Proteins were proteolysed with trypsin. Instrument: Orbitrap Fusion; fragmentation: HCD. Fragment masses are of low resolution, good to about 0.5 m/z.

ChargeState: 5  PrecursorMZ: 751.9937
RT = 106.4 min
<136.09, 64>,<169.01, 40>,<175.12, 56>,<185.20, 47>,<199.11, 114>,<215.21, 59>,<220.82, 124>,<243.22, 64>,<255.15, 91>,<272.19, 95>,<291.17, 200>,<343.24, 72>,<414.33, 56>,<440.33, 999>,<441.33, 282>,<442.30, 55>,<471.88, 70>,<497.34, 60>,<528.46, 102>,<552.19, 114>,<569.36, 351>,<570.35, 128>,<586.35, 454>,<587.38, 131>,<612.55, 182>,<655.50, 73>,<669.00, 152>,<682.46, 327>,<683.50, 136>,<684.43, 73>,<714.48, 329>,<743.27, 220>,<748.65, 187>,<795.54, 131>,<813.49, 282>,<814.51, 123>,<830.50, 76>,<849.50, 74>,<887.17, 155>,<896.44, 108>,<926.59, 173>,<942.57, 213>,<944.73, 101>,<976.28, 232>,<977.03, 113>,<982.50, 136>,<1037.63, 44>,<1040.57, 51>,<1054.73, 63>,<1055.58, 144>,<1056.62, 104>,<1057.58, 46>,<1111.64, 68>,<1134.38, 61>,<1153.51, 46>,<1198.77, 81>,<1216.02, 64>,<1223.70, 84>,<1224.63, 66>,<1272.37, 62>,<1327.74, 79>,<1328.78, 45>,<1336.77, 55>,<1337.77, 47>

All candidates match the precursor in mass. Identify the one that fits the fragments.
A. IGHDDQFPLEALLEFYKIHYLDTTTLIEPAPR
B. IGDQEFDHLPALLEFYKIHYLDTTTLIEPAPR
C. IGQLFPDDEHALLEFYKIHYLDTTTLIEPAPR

B, that is, IGDQEFDHLPALLEFYKIHYLDTTTLIEPAPR.

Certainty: 99%
Ions assigned: immonium Y 136.09, y1 175.12, y4^2+ 220.82, y2-NH3 255.15, y2 272.19, y3 343.24, b4 414.33, y4 440.33, y4 isotope 441.33, b8^2+ 471.88, b9^2+ 528.46, y5 569.36, y5 isotope 570.35, b11^2+ 612.55, b12^2+ 669.00, y6 682.46, y6 isotope 683.50, parent-H2O^5+ 748.65, y7 795.54, b22^3+ 887.17, y8 896.44, b8 942.57, b9-H2O 1037.63, b9 1055.58, b9 isotope 1056.62, b19^2+ 1134.38, b11 1223.70, b11 isotope 1224.63, b21^2+ 1272.37, b12 1336.77, b12 isotope 1337.77